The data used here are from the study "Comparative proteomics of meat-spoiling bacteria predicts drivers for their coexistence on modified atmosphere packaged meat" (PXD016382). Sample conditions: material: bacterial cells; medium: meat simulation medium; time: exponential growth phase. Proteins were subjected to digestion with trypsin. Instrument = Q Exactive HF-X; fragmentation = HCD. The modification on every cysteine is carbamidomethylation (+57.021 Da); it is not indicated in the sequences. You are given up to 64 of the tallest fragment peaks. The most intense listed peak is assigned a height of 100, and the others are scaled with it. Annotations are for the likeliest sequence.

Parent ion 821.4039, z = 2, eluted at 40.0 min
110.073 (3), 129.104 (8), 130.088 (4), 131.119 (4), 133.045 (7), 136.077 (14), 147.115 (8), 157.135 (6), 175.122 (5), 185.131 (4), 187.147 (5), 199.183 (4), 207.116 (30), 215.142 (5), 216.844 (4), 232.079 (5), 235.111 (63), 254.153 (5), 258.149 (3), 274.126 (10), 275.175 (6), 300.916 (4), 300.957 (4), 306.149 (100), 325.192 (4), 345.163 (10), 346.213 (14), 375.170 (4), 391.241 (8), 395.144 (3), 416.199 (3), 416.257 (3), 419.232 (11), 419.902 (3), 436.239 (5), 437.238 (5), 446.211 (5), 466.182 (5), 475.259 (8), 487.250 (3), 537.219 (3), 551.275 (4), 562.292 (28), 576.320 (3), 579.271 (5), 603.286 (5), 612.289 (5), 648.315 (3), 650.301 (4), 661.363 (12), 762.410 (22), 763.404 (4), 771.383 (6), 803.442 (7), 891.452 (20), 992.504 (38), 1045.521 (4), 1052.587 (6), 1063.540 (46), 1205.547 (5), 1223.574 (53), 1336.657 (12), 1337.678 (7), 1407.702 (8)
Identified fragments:
y1 +K: 147.115
y2 +Q: 275.175
y3 +A: 346.213
y4 +E: 475.259
y5 +S: 562.292
y6 +V: 661.363
y7 +T: 762.410
y8 +E: 891.452
y9 +T: 992.504
y10 +A: 1063.540
y11 +C: 1223.574
y11^2: 612.289
y12 +L: 1336.657
y13 +A: 1407.702
b2 +AY: 235.111
b3 +A: 306.149
b4 +L: 419.232
b5 +C: 579.271
b6 +A: 650.301
y1-H2O: 129.104
y1-NH3: 130.088
y2-NH3: 258.149
y10-H2O: 1045.521
y11-H2O: 1205.547
y11-H2O^2: 603.286
a2: 207.116
a4: 391.241
a5: 551.275
int. AL-CO: 157.135
int. AL: 185.131
int. CA: 232.079
int. LC: 274.126
int. ALC: 345.163
int. ALCA: 416.199
int. LCAT: 446.211
imm. C(cam): 133.045
imm. Y: 136.077
First choice: AYALCATETVSEAQK [0.99]
Mods: only the fixed ones | Precursor error: +13.2 ppm | Explained intensity: 84% | Organism: Carnobacterium divergens | Neutral mass: 1640.793 Da